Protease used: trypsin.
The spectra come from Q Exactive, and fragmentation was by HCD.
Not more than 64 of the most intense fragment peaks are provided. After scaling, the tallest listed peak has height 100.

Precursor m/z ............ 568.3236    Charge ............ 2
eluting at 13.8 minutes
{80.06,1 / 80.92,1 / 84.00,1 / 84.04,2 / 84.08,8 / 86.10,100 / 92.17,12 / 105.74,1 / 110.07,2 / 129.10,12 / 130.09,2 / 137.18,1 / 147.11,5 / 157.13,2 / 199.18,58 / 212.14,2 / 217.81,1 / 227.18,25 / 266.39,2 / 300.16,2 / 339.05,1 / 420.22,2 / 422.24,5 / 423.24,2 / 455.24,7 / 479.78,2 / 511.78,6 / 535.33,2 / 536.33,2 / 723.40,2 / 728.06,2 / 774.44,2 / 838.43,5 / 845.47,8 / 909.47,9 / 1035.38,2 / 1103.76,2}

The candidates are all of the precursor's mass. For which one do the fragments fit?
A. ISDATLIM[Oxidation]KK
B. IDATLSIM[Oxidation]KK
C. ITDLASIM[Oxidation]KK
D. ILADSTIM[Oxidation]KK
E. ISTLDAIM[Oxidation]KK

(D)

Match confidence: almost certain, 99%
Annotation:
84.08 imm(K-NH3)
86.10 imm(L/I)
129.10 y1-H2O
130.09 y1-NH3
147.11 y1
199.18 a2
227.18 b2
300.16 LAD internal
422.24 y3
423.24 y8-CH4SO²⁺
455.24 y8²⁺
479.78 y9-CH4SO²⁺
511.78 y9²⁺
535.33 y4
536.33 precursor-CH4SO²⁺
723.40 y6
774.44 y7-CH4SO
838.43 y7
845.47 y8-CH4SO
909.47 y8